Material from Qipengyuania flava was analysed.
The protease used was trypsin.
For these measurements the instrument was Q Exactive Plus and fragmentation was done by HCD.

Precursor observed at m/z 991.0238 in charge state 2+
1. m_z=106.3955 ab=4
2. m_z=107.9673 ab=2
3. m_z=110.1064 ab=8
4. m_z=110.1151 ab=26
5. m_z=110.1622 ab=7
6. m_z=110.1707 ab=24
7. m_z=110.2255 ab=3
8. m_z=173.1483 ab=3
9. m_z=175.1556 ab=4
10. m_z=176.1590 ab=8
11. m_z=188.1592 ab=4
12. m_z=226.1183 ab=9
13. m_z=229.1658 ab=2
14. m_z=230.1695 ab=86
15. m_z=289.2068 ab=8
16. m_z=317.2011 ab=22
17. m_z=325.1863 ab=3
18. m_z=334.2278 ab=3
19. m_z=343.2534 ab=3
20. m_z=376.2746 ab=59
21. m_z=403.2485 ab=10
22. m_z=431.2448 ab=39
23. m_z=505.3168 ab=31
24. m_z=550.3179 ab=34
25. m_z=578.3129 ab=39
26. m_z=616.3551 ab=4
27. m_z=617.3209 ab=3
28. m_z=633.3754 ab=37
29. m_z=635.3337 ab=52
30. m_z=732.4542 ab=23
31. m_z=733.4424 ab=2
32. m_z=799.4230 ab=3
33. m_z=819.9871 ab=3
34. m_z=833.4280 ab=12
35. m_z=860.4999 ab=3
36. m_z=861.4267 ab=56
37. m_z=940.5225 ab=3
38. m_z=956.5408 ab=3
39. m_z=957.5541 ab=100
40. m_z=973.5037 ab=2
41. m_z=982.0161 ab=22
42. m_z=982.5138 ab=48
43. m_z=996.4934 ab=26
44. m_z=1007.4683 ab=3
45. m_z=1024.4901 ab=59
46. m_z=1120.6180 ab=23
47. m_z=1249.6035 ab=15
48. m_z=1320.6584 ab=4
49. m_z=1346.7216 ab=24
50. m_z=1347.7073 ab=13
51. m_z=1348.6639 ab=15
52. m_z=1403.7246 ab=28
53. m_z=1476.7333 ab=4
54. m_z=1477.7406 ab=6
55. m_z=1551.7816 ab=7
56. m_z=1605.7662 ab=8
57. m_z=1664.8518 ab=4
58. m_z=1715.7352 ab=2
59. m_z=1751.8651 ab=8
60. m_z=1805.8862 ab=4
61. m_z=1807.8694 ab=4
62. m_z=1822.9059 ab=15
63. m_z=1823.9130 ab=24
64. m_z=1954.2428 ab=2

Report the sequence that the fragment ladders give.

The precursor m/z of 991.0238 at charge 2+ translates to a neutral mass of 1980.033 Da.

The y-ion series, read from the C-terminus, with a start of 19.018 (water plus a proton):
y1 376.2746: +357.2568 = K(+229.16)
y2 505.3168: +129.0422 = E
y3 633.3754: +128.0586 = Q
y5 860.4999: +227.1245 = a gap (could be A + R, or L/I + N, or Q + V, in either order)
y6 957.5541: +97.0542 = P
y7 1120.6180: +163.0639 = Y
y9 1346.7216: +226.1036 = a gap (could be E + P, in either order)
y10 1403.7246: +57.0030 = G
y12 1664.8518: +261.1272 = a gap (could be F + N, in either order)
Interval from the last y ion to the full peptide (MH+): 316.19 = S with the terminal +229.16

b ladder (N-terminus first), start = proton (1.007):
b1 317.2011: +316.1938 = S with the terminal +229.16
b2 431.2448: +114.0437 = N
b3 578.3129: +147.0681 = F
b4 635.3337: +57.0208 = G
b6 861.4267: +226.0930 = a gap (could be E + P, in either order)
b7 1024.4901: +163.0634 = Y
b9 1249.6035: +225.1134 = a gap (could be P + Q, in either order)
b10 1348.6639: +99.0604 = V
b11 1476.7333: +128.0694 = Q
b12 1605.7662: +129.0329 = E
What remains between the final b ion and the whole peptide (MH+, less water)? 357.26 = K(+229.16)

The complement of y 860.4999 lies 128.06 from b 1249.6035: Q

That gives [TMT6plex]-SNFG(226.0930 Da)YPQVQEK[TMT6plex]; these steps do not settle the rest.

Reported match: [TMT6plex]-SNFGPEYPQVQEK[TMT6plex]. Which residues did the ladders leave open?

Gap 226.0930 -> PE (226.095)
The whole peptide comes to 1980.036 Da, against 1980.033 measured.

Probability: 99%
Peak labels:
mz,ion
376.2746,y1
505.3168,y2
633.3754,y3
860.4999,y5
957.5541,y6
1120.6180,y7
1346.7216,y9
1403.7246,y10
1664.8518,y12
317.2011,b1
431.2448,b2
578.3129,b3
635.3337,b4
861.4267,b6
1024.4901,b7
1249.6035,b9
1348.6639,b10
1476.7333,b11
1605.7662,b12
616.3551,y3-NH3
940.5225,y6-NH3
617.3209,b4-H2O
1007.4683,b7-NH3
289.2068,a1
403.2485,a2
550.3179,a3
833.4280,a6
996.4934,a7
982.0161,parent-H2O++
982.5138,parent-NH3++
226.1183,int. PQ
325.1863,int. PQV
230.1695,whole tag
1477.7406,b11 iso1